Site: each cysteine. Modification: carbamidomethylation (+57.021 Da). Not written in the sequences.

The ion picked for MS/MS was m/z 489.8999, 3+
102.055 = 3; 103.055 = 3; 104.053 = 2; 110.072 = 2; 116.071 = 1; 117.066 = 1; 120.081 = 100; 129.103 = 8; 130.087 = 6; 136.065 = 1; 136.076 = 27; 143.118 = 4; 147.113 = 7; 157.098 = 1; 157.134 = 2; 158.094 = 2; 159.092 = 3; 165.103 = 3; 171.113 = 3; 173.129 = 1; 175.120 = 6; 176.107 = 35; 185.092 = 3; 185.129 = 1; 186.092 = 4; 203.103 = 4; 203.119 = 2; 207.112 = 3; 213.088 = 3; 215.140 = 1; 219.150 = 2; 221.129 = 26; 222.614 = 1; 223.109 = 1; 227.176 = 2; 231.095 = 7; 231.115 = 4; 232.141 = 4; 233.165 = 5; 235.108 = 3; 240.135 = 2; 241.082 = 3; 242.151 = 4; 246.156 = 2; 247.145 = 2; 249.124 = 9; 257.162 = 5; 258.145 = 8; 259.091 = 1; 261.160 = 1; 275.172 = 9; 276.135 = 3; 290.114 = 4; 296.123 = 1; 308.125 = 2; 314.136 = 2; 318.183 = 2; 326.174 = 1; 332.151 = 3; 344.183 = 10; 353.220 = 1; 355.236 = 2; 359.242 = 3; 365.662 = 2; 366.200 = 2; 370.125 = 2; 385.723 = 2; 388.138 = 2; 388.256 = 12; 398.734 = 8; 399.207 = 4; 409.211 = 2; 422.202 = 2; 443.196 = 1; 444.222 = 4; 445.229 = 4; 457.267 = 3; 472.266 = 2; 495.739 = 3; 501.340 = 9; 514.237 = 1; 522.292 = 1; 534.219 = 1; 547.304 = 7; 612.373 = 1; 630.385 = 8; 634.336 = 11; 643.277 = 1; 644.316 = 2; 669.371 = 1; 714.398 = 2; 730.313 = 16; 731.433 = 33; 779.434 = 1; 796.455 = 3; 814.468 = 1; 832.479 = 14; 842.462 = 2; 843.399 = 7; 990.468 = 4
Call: GSYAVFISEN[+0.9840]HSR (probable)
Chemical formula: C64H94N18O22 | Monoisotopic mass: 1466.6790 Da | Mass error: -0.8 ppm | Bonds covered: 8 of 12 | Measured neutral mass: 1466.678 Da | Order taken from the database: G1-Y3, A4-V5, H11-S12
Identified fragments: E immonium = 102.055; H immonium = 110.072; a2 = 117.066; F immonium = 120.081; Y immonium = 136.076; y1-NH3 = 158.094; y1 = 175.120; b3-H2O = 290.114; b3 = 308.125; internal AVF = 318.183; y6(2+) = 365.662; y3 = 399.207; y7(2+) = 422.202; y8(2+) = 495.739; y4 = 514.237; y5 = 643.277; y6 = 730.313; y7 = 843.399; y8 = 990.468

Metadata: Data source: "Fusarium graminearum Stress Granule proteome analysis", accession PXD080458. The sample was obtained from Fusarium graminearum. Sample conditions: extract: stress granule-enriched fraction. The proteins were cleaved with trypsin. The instrument used was Q Exactive.